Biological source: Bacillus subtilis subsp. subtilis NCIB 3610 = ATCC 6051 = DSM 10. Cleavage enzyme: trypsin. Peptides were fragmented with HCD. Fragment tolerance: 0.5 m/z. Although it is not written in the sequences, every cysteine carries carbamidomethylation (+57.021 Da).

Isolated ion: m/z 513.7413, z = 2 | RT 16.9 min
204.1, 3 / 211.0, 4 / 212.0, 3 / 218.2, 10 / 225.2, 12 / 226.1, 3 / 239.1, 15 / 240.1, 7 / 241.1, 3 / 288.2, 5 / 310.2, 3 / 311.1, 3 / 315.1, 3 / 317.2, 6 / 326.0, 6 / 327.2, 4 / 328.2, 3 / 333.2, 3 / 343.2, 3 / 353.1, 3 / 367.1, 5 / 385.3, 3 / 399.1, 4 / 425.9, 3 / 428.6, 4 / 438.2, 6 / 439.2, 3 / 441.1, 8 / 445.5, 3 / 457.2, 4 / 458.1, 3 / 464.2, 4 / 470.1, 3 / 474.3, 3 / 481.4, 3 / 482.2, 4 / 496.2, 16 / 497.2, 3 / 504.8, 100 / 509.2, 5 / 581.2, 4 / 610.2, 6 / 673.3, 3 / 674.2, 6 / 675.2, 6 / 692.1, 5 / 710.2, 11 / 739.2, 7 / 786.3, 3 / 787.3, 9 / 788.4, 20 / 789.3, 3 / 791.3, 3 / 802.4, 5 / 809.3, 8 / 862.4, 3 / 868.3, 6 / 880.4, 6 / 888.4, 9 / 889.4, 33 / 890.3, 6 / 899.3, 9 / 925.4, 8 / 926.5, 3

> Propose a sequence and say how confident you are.
1. TGEETAAGYK: 0.99

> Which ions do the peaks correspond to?
* 504.8 = parent-H2O++
* 925.4 = y9
* 739.2 = y7
* 880.4 = b9
* 438.2 = y4
* 868.3 = y8
* 610.2 = y6
* 288.2 = b3
* 367.1 = y3
* 509.2 = y5
* 399.1 = b4-H2O
* 862.4 = b9-H2O
* 310.2 = y2
* 926.5 = y9 isotope

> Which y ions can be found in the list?
y2, y3, y4, y5, y6, y7, y8 and y9.

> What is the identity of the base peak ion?
That's parent-H2O++ at m/z 504.8, in other words the whole peptide after loss of water.

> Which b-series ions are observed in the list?
b3 and b9.